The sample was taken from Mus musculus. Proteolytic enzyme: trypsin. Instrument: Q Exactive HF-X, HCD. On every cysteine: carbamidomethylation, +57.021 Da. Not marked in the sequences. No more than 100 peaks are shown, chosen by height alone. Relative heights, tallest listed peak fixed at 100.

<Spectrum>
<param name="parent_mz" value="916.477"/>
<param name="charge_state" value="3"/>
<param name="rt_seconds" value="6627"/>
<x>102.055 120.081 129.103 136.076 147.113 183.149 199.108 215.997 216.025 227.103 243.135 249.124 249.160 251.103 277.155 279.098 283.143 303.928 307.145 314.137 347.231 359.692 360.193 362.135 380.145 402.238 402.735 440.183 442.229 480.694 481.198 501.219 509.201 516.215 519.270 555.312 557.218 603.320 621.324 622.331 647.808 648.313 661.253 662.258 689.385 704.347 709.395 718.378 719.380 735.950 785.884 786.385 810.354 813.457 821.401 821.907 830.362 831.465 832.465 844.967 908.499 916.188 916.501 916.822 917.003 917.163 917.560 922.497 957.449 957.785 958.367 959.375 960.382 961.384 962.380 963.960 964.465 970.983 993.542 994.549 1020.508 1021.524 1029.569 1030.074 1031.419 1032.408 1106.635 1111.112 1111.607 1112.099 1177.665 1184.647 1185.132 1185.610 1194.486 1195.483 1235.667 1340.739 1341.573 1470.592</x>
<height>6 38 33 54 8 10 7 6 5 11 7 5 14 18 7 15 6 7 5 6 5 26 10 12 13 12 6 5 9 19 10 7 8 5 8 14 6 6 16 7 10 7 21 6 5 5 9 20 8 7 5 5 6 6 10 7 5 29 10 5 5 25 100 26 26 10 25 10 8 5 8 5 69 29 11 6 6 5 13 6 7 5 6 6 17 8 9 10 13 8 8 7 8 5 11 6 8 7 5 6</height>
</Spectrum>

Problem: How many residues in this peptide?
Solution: A total of 23 residues.

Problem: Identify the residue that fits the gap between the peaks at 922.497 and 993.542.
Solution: Gap of 71.045 observed, consistent with residue mass 71.037 for alanine (A).

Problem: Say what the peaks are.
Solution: 147.11 [y1], 347.23 [y3], 709.40 [y6], 922.50 [y8], 993.54 [y9], 1106.64 [y10], 1177.67 [y11], 1340.74 [y12], 908.50 [y16^2+], 1029.57 [y18^2+], 1111.11 [y19^2+], 1184.65 [y20^2+], 279.10 [b2], 380.15 [b3], 647.81 [b10^2+], 704.35 [b11^2+], 785.88 [b12^2+], 821.40 [b13^2+], 129.10 [y1-18], 621.32 [y5-17], 362.14 [b3-18], 509.20 [b4-18], 251.10 [a2], 440.18 [FYE internal], 102.06 [imm. E], 120.08 [imm. F], 136.08 [imm. Y], 622.33 [y5-17 13C], 648.31 [b10^2+ 13C], 786.39 [b12^2+ 13C], 821.91 [b13^2+ 13C], 994.55 [y9 13C], 1030.07 [y18^2+ 13C], 1111.61 [y19^2+ 13C], 1112.10 [y19^2+ 13C2]

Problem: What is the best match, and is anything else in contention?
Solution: DYTFYELKPHIYALANVAYQSLK
Match confidence: 0.99

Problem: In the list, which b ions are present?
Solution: b2, b3, b10, b11, b12 and b13.